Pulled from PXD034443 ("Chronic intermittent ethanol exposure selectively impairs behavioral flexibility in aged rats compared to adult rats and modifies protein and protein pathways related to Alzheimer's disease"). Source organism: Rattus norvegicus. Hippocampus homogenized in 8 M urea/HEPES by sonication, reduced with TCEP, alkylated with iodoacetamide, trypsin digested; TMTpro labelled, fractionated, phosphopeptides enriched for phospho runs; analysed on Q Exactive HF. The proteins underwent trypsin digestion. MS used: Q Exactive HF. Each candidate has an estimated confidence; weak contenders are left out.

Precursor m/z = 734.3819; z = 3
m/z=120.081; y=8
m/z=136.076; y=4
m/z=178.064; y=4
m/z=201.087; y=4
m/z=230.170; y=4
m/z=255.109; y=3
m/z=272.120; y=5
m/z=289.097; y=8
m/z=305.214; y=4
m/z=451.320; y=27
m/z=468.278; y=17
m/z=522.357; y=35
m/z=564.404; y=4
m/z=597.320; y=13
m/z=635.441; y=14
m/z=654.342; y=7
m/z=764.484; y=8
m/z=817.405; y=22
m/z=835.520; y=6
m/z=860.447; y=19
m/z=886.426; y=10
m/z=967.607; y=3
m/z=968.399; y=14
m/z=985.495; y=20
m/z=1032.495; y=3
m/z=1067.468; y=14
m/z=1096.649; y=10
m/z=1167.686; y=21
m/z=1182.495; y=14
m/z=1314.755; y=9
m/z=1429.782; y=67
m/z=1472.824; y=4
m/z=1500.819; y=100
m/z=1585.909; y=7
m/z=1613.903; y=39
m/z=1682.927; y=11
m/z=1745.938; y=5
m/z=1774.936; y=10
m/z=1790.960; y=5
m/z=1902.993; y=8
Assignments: y1 (451.32) | y2 (522.36) | y3 (635.44) | y4 (764.48) | y5 (835.52) | b1 (468.28) | b2 (597.32) | b3 (654.34) | b4 (817.41) | b5 (968.40) | b6 (1067.47) | b7 (1182.50) | immonium Y (136.08) | whole tag (305.21)
Putative peptide: (tmtpro)-YEGYC(triox)VDLAAEIAK(tmtpro) - 0.90
Modifications: a TMTpro tag on the N-terminus, trioxidation on C5 and a TMTpro tag on K14 | Error: +0.9 ppm | Share of listed intensity explained: 33% | Cleavages seen: 12 of 13 | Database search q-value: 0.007 | Species: Rattus norvegicus | Stretches of unproven order: L8-A9